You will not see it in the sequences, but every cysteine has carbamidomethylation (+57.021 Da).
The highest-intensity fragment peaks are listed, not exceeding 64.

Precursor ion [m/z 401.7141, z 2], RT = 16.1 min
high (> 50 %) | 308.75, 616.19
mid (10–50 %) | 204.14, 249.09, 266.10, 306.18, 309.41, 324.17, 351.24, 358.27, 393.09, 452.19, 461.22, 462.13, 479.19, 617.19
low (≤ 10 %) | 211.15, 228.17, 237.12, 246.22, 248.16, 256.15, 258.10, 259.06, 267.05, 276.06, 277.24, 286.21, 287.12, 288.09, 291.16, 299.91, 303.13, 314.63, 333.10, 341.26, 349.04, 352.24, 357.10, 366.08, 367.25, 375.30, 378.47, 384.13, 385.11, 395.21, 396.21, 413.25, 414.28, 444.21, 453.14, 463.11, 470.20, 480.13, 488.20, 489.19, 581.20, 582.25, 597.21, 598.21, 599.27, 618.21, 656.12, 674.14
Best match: SVHQFGK (firm)
Elemental formula: C36H55N11O10; Monoisotopic mass: 801.4133 Da; Intensity explained: 51%; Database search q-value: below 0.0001; Protein match: Glutamate synthase [NADPH] small chain (gltB, O34399); Taxon: Bacillus subtilis; Precursor neutral mass: 801.414 Da; Stretches of unproven order: G6-K7
Assignments:
204.14 → y2
306.18 → b3-H2O
308.75 → y5(2+)
324.17 → b3
351.24 → y3
352.24 → y3 isotope
358.27 → y6(2+)
452.19 → b4
453.14 → b4 isotope
461.22 → y4-H2O
479.19 → y4
480.13 → y4 isotope
616.19 → y5
617.19 → y5 isotope

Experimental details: Taxon: Bacillus subtilis subsp. subtilis NCIB 3610 = ATCC 6051 = DSM 10. Recorded for this sample: strain: NCIB 3610; material: pellicle biofilm cells; time: 32 h. Proteolysis was carried out with trypsin. MS/MS fragmentation: HCD. Fragment masses are of low resolution, good to about 0.5 m/z.